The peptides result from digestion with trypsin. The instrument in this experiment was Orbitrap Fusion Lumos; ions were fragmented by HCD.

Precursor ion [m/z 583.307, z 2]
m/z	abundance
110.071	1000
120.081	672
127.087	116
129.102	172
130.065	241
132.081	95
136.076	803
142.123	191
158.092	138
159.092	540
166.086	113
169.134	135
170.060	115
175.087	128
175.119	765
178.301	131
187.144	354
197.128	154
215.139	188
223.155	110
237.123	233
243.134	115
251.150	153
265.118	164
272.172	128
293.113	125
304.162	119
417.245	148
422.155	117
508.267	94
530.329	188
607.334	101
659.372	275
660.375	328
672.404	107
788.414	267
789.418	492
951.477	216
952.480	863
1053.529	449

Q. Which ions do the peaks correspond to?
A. imm(Y) at 136.076; y1 at 175.119; a2 at 187.144; y5 at 659.372; y6 at 788.414; y7 at 951.477; b2 at 215.139; y4 at 530.329; b2-H2O at 197.128; y3 at 417.245; y1-NH3 at 158.092; y2 at 304.162; internal YEE at 422.155

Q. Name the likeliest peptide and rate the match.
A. LTYEELLER (firm)

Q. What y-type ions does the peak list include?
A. y1, y2, y3, y4, y5, y6 and y7.